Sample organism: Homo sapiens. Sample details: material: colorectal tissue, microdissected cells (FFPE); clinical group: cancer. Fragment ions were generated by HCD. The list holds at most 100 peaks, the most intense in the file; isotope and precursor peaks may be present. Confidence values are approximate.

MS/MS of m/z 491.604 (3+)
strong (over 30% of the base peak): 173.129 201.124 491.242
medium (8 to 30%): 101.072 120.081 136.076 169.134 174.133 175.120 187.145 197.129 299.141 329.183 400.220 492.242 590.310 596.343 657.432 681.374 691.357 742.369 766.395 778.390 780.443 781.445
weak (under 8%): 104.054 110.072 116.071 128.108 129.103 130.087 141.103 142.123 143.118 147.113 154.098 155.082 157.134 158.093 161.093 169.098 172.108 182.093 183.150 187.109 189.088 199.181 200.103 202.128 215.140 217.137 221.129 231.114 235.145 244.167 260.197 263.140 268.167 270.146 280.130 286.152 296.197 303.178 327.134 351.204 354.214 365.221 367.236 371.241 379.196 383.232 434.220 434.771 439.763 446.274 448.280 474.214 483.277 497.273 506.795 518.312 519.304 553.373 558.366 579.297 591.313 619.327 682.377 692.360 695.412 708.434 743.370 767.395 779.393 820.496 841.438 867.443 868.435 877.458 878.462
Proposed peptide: SLQAPVVSTVGMQR
Chance of being right: 0.99
Modified residues: none
Monoisotopic mass: 1471.7817 Da
Protein match: Keratin, type I cytoskeletal 20 (KRT20, P35900)
Protein positions: 15-28
Observed mass: 1471.790 Da
Stretches of unproven order: S1-L2, V10-G11
Labelled peaks:
175.120 y1
303.178 y2
434.220 y3
590.310 y5
691.357 y6
778.390 y7
877.458 y8
201.124 b2
329.183 b3
400.220 b4
497.273 b5
596.343 b6
695.412 b7
158.093 y1-17
286.152 y2-17
474.214 y4-17
173.129 a2
268.167 internal APV
296.197 internal PVV
367.236 internal APVV
383.232 internal PVVS
101.072 immonium Q
104.054 immonium M
174.133 a2 13C
202.128 b2 13C
591.313 y5 13C
692.360 y6 13C
779.393 y7 13C
878.462 y8 13C